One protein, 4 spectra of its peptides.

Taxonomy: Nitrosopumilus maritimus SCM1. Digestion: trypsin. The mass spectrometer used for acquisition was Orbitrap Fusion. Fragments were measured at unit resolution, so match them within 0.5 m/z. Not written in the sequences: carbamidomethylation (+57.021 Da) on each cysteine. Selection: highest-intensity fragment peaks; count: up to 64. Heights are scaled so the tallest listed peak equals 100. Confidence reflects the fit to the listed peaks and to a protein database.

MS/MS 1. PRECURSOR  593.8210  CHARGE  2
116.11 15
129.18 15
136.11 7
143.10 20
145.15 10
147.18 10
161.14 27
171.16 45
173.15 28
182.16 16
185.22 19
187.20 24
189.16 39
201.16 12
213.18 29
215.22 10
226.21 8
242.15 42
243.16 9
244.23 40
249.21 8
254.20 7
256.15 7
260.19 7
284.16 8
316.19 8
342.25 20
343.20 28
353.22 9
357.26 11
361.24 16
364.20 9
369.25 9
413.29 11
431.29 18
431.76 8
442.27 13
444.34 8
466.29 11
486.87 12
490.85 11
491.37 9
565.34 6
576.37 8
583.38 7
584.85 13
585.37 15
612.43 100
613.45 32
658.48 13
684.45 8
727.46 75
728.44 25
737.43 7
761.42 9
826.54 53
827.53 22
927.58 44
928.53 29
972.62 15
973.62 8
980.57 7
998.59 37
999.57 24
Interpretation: STATVDPASLPK, 0.99
Peaks accounted for: 612.43 [y6], 727.46 [y7], 826.54 [y8], 171.16 [b2-H2O], 927.58 [y9], 242.15 [b3-H2O], 244.23 [y2], 189.16 [b2], 998.59 [y10], 613.45 [y6 M+1], 928.53 [y9 M+1], 343.20 [b4-H2O], 161.14 [a2], 728.44 [y7 M+1], 999.57 [y10 M+1], 827.53 [y8 M+1], 361.24 [b4], 129.18 [y1-H2O], 584.85 [precursor-H2O^2], 442.27 [b5-H2O], 357.26 [y3], 147.18 [y1], 226.21 [y2-H2O], 444.34 [y4], 260.19 [b3], 980.57 [y10-H2O]

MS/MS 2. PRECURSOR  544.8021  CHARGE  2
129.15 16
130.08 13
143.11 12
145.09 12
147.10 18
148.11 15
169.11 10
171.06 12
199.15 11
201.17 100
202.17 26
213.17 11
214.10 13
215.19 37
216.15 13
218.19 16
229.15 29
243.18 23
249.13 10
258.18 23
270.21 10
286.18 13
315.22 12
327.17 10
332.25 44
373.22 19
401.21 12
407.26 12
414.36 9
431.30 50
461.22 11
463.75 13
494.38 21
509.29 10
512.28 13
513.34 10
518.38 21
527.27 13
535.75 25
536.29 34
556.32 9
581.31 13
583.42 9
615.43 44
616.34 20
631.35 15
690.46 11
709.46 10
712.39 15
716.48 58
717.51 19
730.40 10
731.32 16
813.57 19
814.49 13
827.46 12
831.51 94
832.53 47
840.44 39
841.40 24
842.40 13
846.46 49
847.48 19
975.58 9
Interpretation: SGLDTAIVNAK, 0.99
Peaks accounted for: 201.17 [y2-NH3], 831.51 [y8], 716.48 [y7], 431.30 [y4], 832.53 [y8 M+1], 332.25 [y3], 615.43 [y6], 536.29 [precursor-H2O^2], 258.18 [b3], 616.34 [y6 M+1], 373.22 [b4], 717.51 [y7 M+1], 147.10 [y1], 218.19 [y2], 129.15 [y1-H2O], 527.27 [b6-H2O], 315.22 [y3-NH3], 145.09 [b2]

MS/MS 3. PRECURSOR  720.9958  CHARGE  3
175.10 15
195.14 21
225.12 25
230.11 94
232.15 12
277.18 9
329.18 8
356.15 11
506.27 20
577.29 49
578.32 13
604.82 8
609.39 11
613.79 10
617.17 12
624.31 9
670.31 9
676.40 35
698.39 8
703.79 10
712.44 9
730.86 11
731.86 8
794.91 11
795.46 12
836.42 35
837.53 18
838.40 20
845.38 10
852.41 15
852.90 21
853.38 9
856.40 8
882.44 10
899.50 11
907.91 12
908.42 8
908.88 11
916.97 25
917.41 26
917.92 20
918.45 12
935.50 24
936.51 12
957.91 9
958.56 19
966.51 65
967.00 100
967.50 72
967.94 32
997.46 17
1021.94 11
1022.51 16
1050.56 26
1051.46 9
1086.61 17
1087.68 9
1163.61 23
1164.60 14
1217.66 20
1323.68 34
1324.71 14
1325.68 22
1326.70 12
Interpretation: TQVEDGAHCLDVCVATTER, 0.99
Peaks accounted for: 230.11 [b2], 966.51 [y17^2], 577.29 [y5], 836.42 [y7], 676.40 [y6], 1323.68 [y11], 1050.56 [y9], 916.97 [y16^2], 935.50 [y8], 1163.61 [y10], 1325.68 [b12], 506.27 [y4], 838.40 [b8], 837.53 [y7 M+1], 175.10 [y1], 852.41 [y15^2], 1164.60 [y10 M+1], 1324.71 [y11 M+1], 578.32 [y5 M+1], 936.51 [y8 M+1], 1326.70 [b12 M+1], 794.91 [y14^2], 730.86 [y12^2], 613.79 [b11^2], 1051.46 [y9 M+1], 329.18 [b3], 604.82 [b11-H2O^2]

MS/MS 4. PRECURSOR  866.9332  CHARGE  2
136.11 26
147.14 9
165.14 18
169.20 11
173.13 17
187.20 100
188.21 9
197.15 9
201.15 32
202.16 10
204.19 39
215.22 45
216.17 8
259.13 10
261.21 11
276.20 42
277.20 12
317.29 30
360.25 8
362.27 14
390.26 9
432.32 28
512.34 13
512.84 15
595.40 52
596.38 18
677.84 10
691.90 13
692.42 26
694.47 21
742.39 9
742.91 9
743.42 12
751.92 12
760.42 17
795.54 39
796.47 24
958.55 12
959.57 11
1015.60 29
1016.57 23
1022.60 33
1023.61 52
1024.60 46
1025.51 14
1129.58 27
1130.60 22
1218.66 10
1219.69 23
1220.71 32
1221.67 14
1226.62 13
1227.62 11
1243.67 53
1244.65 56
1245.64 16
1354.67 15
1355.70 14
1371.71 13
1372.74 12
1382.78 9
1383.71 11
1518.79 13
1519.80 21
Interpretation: TIFQNNGYTVYDLGK, 0.99
Peaks accounted for: 187.20 [a2], 1243.67 [y11], 595.40 [y5], 215.22 [b2], 204.19 [y2], 795.54 [y7], 317.29 [y3], 1015.60 [y9], 432.32 [y4], 1129.58 [y10], 136.11 [imm Y], 796.47 [y7 M+1], 1016.57 [y9 M+1], 1130.60 [y10 M+1], 694.47 [y6], 596.38 [y5 M+1], 1354.67 [y12-NH3], 362.27 [b3], 1355.70 [y12-NH3 M+1], 1518.79 [y13], 1371.71 [y12], 1226.62 [y11-NH3], 958.55 [y8], 1372.74 [y12 M+1], 1227.62 [y11-NH3 M+1], 147.14 [y1], 197.15 [b2-H2O]

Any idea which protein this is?
Methionine synthase (Nmar_1267, A9A1I4).

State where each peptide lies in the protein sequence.
TQVEDGAHCLDVCVATTER (54-72), SGLDTAIVNAK (250-260), TIFQNNGYTVYDLGK (448-462), STATVDPASLPK (575-586).

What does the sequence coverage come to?
The coverage comes to 57 of 832 residues, or 7%.